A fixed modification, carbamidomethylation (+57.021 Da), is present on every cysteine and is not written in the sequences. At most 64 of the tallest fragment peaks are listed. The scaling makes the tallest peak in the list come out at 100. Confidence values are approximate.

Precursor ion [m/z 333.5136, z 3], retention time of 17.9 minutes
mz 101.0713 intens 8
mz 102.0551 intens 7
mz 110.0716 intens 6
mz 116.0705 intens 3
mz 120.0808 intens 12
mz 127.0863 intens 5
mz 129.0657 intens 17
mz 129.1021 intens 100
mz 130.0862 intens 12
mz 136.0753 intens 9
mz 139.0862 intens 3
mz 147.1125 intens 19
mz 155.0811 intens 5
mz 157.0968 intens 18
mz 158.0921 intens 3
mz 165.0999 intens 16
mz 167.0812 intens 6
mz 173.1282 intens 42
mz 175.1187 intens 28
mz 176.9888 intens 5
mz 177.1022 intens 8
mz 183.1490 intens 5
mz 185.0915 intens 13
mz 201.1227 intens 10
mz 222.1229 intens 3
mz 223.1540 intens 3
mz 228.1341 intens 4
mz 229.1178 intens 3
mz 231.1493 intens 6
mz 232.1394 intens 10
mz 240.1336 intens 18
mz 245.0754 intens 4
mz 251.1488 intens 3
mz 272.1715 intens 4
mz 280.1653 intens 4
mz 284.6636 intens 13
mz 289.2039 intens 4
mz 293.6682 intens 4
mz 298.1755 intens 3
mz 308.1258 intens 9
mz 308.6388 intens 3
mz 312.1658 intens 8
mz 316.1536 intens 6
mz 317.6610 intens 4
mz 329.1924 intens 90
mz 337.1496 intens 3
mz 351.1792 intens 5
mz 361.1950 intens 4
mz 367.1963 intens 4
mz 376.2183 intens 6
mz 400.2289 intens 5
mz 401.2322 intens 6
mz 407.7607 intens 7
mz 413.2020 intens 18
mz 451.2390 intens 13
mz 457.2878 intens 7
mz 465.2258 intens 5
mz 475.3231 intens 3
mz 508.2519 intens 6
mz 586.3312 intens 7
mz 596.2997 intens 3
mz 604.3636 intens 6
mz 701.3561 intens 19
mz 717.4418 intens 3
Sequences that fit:
#1 PSLDEKPGR: 0.99
Mods: none
Monoisotopic mass: 997.5193 Da
Share of listed intensity explained: 52%
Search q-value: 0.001
Peak labels:
mz 101.0713 intens 8 [unknown]
mz 102.0551 intens 7 [imm(E)]
mz 110.0716 intens 6 [unknown]
mz 116.0705 intens 3 [unknown]
mz 120.0808 intens 12 [unknown]
mz 127.0863 intens 5 [internal PG-CO]
mz 129.0657 intens 17 [unknown]
mz 129.1021 intens 100 [unknown]
mz 130.0862 intens 12 [unknown]
mz 136.0753 intens 9 [unknown]
mz 139.0862 intens 3 [unknown]
mz 147.1125 intens 19 [unknown]
mz 155.0811 intens 5 [internal PG]
mz 157.0968 intens 18 [a2]
mz 158.0921 intens 3 [y1-NH3]
mz 165.0999 intens 16 [y3^2+]
mz 167.0812 intens 6 [b2-H2O]
mz 173.1282 intens 42 [internal SL-CO]
mz 175.1187 intens 28 [y1]
mz 176.9888 intens 5 [unknown]
mz 177.1022 intens 8 [unknown]
mz 183.1490 intens 5 [unknown]
mz 185.0915 intens 13 [b2]
mz 201.1227 intens 10 [internal SL]
mz 222.1229 intens 3 [unknown]
mz 223.1540 intens 3 [unknown]
mz 228.1341 intens 4 [unknown]
mz 229.1178 intens 3 [internal LD]
mz 231.1493 intens 6 [unknown]
mz 232.1394 intens 10 [y2]
mz 240.1336 intens 18 [unknown]
mz 245.0754 intens 4 [internal DE]
mz 251.1488 intens 3 [unknown]
mz 272.1715 intens 4 [unknown]
mz 280.1653 intens 4 [b3-H2O]
mz 284.6636 intens 13 [y5-H2O^2+]
mz 289.2039 intens 4 [unknown]
mz 293.6682 intens 4 [y5^2+]
mz 298.1755 intens 3 [b3]
mz 308.1258 intens 9 [unknown]
mz 308.6388 intens 3 [unknown]
mz 312.1658 intens 8 [y3-NH3]
mz 316.1536 intens 6 [unknown]
mz 317.6610 intens 4 [unknown]
mz 329.1924 intens 90 [y3]
mz 337.1496 intens 3 [unknown]
mz 351.1792 intens 5 [y6^2+]
mz 361.1950 intens 4 [unknown]
mz 367.1963 intens 4 [unknown]
mz 376.2183 intens 6 [unknown]
mz 400.2289 intens 5 [unknown]
mz 401.2322 intens 6 [unknown]
mz 407.7607 intens 7 [unknown]
mz 413.2020 intens 18 [b4]
mz 451.2390 intens 13 [y8^2+]
mz 457.2878 intens 7 [y4]
mz 465.2258 intens 5 [unknown]
mz 475.3231 intens 3 [unknown]
mz 508.2519 intens 6 [unknown]
mz 586.3312 intens 7 [y5]
mz 596.2997 intens 3 [unknown]
mz 604.3636 intens 6 [unknown]
mz 701.3561 intens 19 [y6]
mz 717.4418 intens 3 [unknown]

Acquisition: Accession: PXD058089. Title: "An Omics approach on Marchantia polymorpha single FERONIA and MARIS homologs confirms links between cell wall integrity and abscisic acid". Taxonomy: Marchantia polymorpha. Experimental condition: run type: fraction series; material: thallus with rhizoids; pooled conditions: Tak-1, Tak-2, Mpfer-1, Mpmri-1; extract: strong cation exchange fractionation; fraction: SCX fraction 8. Enzyme: trypsin. MS2 spectra: HCD, acquired on Q Exactive Plus.